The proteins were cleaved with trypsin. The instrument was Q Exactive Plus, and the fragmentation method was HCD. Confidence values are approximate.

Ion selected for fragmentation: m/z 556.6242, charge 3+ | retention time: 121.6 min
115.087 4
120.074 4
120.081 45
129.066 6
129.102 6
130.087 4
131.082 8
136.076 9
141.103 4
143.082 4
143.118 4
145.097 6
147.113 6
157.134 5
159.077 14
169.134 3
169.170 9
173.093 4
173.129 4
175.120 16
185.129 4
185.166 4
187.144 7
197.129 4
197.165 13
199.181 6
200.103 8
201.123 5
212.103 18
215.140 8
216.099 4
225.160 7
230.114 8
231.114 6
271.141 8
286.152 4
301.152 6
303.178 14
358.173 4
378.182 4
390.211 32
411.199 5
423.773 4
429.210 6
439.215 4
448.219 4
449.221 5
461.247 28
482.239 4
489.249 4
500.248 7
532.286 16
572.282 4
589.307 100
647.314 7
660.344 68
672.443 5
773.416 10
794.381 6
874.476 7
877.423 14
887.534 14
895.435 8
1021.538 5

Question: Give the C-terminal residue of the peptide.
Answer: The residue is arginine (R).

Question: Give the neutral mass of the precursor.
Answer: 1666.851 Da. Working: subtract the proton mass 1.00728 from the m/z, then multiply by 3.

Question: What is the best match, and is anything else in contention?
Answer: ASAAQAFFTIAGAASGAR, probability 99%

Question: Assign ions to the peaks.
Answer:
* 589.307 = y7+
* 660.344 = y8+
* 120.081 = imm(F)
* 390.211 = y4+
* 461.247 = y5+
* 212.103 = b3-H2O+
* 175.120 = y1+
* 532.286 = y6+
* 159.077 = b2+
* 877.423 = b9-H2O+
* 303.178 = y3+
* 230.114 = b3+
* 200.103 = int. AQ
* 131.082 = a2+
* 271.141 = int. AAQ
* 895.435 = b9+
* 215.140 = int. TI
* 187.144 = int. TI-CO
* 874.476 = y10+
* 500.248 = b6+
* 647.314 = b7+
* 129.066 = int. AG
* 301.152 = b4+
* 429.210 = b5+
* 794.381 = b8+
* 411.199 = b5-H2O+
* 1021.538 = y11+
* 157.134 = int. IA-CO
* 482.239 = b6-H2O+
* 286.152 = y3-NH3+
* 143.082 = int. AA
* 216.099 = int. ASG
* 572.282 = y7-NH3+
* 185.129 = int. IA
* 358.173 = int. SAAQ
* 115.087 = int. AA-CO
* 197.129 = int. TI-H2O

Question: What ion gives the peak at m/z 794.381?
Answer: The ion b8+ accounts for m/z 794.381: the first 8 residues (ASAAQAFF), charge 1+.

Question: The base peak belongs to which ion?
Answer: The m/z 589.307 peak is y7+, meaning the last 7 residues (GAASGAR), charge 1+.

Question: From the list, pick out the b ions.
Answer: b2, b3, b4, b5, b6, b7, b8 and b9.